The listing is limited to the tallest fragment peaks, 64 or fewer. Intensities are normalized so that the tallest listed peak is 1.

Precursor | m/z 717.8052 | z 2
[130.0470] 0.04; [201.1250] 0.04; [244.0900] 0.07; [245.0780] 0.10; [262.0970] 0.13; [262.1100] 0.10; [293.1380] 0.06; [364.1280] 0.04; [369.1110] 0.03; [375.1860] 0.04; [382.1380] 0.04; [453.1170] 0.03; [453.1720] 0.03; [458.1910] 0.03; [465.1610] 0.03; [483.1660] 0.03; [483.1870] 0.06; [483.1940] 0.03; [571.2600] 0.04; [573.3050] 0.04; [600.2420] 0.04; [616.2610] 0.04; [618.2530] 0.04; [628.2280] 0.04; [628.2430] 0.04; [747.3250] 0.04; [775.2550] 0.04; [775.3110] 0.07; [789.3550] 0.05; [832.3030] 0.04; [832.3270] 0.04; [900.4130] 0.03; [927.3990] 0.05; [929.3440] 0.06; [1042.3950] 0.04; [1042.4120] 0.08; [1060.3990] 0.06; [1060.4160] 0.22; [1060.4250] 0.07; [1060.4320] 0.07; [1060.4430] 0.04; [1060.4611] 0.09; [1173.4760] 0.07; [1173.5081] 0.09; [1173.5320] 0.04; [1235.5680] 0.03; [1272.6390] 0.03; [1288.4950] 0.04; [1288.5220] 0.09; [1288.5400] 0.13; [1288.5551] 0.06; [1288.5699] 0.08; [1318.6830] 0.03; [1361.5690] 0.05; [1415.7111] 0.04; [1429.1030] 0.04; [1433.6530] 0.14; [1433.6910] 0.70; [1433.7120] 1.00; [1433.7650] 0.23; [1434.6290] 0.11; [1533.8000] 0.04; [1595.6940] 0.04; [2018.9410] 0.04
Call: EDHTYEGLDIDQ
P(correct): 99%
Other candidates: nothing close
Chemical formula: C60H87N15O26; Error: +0.8 ppm; Matched intensity: 21%; Bonds covered: 9 of 11; Neutral mass: 1433.596 Da
Identified fragments: 262.0970: y(2), 375.1860: y(3), 789.3550: y(7), 245.0780: b(2), 382.1380: b(3), 483.1870: b(4), 775.3110: b(6), 832.3030: b(7), 1060.4250: b(9), 1173.5081: b(10), 1288.5400: b(11), 130.0470: y(1)-NH3, 244.0900: y(2)-H2O, 364.1280: b(3)-H2O, 465.1610: b(4)-H2O, 628.2430: b(5)-H2O, 927.3990: b(8)-H2O, 1042.4120: b(9)-H2O

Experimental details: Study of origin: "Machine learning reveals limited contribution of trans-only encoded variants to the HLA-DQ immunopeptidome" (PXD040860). Species: Homo sapiens. The peptides went into the measurement without being digested by a protease. Acquisition instrument: TripleTOF 5600.